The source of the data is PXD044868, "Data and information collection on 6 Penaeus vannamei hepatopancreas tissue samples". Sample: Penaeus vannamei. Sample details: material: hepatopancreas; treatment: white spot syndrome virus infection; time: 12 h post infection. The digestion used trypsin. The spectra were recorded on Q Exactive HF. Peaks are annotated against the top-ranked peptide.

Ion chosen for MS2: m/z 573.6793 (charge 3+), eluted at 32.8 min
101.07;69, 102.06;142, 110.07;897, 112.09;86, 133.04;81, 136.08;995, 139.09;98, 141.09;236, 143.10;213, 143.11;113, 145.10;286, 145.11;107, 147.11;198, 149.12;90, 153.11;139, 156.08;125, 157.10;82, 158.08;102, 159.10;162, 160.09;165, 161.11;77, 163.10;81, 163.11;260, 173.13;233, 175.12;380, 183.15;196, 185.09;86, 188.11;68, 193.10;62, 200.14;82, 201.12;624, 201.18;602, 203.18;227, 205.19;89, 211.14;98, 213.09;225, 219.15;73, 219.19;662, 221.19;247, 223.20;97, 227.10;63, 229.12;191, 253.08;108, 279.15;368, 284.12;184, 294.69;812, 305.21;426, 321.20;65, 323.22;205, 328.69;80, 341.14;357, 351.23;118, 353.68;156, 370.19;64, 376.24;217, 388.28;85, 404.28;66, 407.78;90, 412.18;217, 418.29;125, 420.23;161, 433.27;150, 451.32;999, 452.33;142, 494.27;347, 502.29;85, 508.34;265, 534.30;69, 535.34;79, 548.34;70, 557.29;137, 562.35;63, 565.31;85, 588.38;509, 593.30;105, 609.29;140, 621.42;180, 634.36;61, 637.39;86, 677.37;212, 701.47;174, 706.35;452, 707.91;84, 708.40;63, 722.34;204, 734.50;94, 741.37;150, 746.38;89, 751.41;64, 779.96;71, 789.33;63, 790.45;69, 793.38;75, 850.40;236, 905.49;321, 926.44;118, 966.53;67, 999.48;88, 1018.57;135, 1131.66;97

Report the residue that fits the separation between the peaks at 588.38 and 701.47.
The gap comes to 113.09. The residue that fits is leucine or isoleucine (L/I), residue mass 113.08.

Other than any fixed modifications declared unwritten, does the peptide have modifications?
Yes. Reportable: an iTRAQ 8-plex tag on K4 and an iTRAQ 8-plex tag on K9.

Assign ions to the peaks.
ion	m/z
immonium E	102.06
immonium H	110.07
a2	201.12
b2	229.12
y2 2+	294.69
y3 2+	351.23
y4 2+	407.78
y1	451.32
y8 3+	535.34
y2	588.38
int EK(+304.21)D	677.37
y3	701.47
b4	790.45
b5	905.49
b6	1018.57
b7	1131.66

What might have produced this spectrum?
DIEK(+304.21)DLLHK(+304.21)
Confidence: near certain, 98%